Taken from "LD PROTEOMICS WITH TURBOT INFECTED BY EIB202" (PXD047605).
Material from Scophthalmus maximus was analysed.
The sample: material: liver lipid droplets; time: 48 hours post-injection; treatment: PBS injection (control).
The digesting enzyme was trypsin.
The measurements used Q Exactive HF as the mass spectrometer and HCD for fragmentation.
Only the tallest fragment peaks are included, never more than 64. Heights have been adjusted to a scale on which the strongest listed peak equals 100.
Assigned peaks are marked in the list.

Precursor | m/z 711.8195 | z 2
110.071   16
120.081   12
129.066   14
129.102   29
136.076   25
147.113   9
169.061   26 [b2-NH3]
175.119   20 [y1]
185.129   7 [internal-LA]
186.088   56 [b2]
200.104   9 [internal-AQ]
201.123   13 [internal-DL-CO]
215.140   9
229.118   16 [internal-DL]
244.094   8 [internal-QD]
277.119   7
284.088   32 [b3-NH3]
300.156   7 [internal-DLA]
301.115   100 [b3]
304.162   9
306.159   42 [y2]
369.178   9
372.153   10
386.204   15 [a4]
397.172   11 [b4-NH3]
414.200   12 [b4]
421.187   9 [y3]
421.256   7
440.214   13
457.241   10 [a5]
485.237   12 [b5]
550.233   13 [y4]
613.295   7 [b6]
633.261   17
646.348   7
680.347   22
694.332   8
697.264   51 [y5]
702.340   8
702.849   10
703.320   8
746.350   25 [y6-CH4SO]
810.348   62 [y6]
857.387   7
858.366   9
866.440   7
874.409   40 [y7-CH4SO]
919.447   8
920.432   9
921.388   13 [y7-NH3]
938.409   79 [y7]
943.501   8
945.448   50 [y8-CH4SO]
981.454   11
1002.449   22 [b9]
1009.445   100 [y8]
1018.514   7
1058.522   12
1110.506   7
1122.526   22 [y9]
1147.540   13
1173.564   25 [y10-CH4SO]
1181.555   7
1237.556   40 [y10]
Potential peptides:
#1 GQDLAQIM[+15.9949]EDMR (confidence 99%)
Modified residues: oxidation on M8 | Elemental formula: C56H95N17O22S2 | Calculated monoisotopic mass: 1421.6279 Da | Intensity explained: 73% | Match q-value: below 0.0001 | Precursor neutral mass: 1421.624 Da | Order not fixed by the main ion series: G1-Q2